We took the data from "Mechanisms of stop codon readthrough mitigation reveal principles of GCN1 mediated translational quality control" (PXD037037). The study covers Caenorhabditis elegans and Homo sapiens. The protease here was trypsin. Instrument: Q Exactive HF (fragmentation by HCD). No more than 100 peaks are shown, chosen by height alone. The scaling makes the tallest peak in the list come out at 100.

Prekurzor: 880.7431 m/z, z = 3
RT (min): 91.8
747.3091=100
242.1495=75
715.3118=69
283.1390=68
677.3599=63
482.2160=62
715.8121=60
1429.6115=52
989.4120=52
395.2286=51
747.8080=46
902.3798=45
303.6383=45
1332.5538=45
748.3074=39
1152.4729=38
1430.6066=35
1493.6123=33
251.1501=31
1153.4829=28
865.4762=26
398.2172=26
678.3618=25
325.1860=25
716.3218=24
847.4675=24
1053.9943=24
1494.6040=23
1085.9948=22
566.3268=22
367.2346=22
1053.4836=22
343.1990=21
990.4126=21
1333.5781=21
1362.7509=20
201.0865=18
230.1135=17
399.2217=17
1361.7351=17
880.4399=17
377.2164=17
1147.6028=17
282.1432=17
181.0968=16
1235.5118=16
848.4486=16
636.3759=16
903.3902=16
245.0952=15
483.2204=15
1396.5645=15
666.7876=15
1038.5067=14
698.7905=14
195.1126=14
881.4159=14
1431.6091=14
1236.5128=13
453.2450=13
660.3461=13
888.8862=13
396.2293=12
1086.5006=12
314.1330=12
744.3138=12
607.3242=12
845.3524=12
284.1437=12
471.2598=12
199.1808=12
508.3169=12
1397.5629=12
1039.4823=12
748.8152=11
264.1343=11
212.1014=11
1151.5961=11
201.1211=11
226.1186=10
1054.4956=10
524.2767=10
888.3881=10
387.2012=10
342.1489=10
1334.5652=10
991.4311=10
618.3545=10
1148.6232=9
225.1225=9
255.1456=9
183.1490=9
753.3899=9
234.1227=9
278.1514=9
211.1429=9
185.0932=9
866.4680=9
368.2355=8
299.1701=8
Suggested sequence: LQTQPPSLPGQPPM(+15.99)YSGTFDC(+57.02)FR - firm, 99%
Chemical formula: C117H174N30O36S2
Calculated monoisotopic mass: 2639.2148 Da
Mass error: -2.8 ppm
Bonds covered: 12 of 22
Protein match: Mitochondrial carnitine/acylcarnitine carrier protein (SLC25A20, O43772)
Location: 38-60
Taxon: Homo sapiens
Stretches of unproven order: L1-Q2, P5-L8, P9-Q11, P13-M14, F19-D20, C21-R23
Annotation:
- b2-17, 225.1225
- b2, 242.1495
- internal PPS-18, 264.1343
- internal PPS, 282.1432
- internal PGQ, 283.1390
- internal PGQ M+1, 284.1437
- b3-18, 325.1860
- internal PPM(+15.99), 342.1489
- b3, 343.1990
- internal PPSL, 395.2286
- internal PPSL M+1, 396.2293
- b4-18, 453.2450
- b4, 471.2598
- y3, 482.2160
- y3 M+1, 483.2204
- y11-64^2, 666.7876
- y11^2, 698.7905
- y12-64^2, 715.3118
- y12-64^2 M+1, 715.8121
- y5, 744.3138
- y12^2, 747.3091
- y12^2 M+1, 747.8080
- y12^2 M+2, 748.3074
- y12^2 M+3, 748.8152
- y6, 845.3524
- b8-18, 847.4675
- b8-17, 848.4486
- b8, 865.4762
- y15^2, 888.3881
- y15^2 M+1, 888.8862
- y7, 902.3798
- y7 M+1, 903.3902
- y8, 989.4120
- y8 M+1, 990.4126
- b11, 1147.6028
- y9, 1152.4729
- y9 M+1, 1153.4829
- y10-64, 1235.5118
- y10-64 M+1, 1236.5128
- y11, 1396.5645
- y11 M+1, 1397.5629
- y12-64, 1429.6115
- y12-64 M+1, 1430.6066
- y12-64 M+2, 1431.6091
- y12, 1493.6123
- y12 M+1, 1494.6040